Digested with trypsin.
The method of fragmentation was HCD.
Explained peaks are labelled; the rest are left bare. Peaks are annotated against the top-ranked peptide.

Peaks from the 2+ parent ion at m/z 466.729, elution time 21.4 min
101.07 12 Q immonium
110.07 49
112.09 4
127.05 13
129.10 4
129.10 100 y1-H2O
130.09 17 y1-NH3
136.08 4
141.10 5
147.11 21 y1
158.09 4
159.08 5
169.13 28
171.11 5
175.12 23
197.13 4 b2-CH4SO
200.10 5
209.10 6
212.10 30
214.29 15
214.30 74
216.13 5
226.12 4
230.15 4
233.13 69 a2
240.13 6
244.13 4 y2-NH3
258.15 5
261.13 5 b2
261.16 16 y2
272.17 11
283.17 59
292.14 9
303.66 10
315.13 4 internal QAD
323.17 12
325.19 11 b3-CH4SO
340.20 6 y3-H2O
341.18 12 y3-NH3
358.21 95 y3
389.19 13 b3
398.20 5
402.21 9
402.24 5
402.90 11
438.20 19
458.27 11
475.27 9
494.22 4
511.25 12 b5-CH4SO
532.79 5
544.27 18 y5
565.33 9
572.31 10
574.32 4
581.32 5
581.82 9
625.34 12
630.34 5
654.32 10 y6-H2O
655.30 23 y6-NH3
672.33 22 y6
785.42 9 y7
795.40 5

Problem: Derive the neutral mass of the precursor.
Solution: 931.443 Da; that is (m/z − 1.00728) times 2.

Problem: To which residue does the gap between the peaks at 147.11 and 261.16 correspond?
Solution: Measured gap 114.05 versus residue mass 114.04: a match to asparagine (N).

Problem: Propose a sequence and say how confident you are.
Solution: M[Oxidation]LQADPNK (prob. 0.99)

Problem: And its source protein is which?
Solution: RNA-splicing ligase RtcB homolog (rtcb, Q6NZS4, Danio rerio), residues 199 to 206 (not unique: other genes encoding it, 1).

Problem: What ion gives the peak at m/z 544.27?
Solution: m/z 544.27 represents y5, namely the last 5 residues (ADPNK), charge 1+.